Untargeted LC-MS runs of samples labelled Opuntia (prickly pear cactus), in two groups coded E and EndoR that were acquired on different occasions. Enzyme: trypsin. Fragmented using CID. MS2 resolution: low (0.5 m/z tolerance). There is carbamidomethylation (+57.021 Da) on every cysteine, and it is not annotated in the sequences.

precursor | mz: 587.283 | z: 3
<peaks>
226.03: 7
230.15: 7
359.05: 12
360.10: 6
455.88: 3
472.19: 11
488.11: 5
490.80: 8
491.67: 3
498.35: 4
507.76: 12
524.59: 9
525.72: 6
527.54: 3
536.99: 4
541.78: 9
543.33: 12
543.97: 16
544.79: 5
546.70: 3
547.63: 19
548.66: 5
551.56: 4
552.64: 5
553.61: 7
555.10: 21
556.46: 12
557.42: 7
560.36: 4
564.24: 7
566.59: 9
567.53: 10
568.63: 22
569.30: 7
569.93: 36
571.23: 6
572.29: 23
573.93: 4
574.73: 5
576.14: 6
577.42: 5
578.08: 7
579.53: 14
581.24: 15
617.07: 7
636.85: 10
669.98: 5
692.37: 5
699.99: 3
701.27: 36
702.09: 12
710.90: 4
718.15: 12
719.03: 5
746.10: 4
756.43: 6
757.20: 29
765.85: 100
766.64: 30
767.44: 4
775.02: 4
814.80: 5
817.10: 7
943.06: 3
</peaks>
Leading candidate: TEEEEKAPKTEEPSR
Assignment confidence: very high, 99%
Mods: none | Formula: C72H118N20O31 | Cleavages seen: 6 of 14 | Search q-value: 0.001 | Stretches of unproven order: T1-E2, E3-K6, P8-K9, T10-E11, P13-R15
Ion assignments: [(359.05, "y3"), (472.19, "y8 2+"), (488.11, "y4"), (507.76, "y9 2+"), (572.29, "b10 2+ or y10 2+"), (581.24, "parent-H2O 3+"), (701.27, "b12 2+ or y12 2+"), (718.15, "y6"), (719.03, "y6 isotope"), (765.85, "y13 2+")]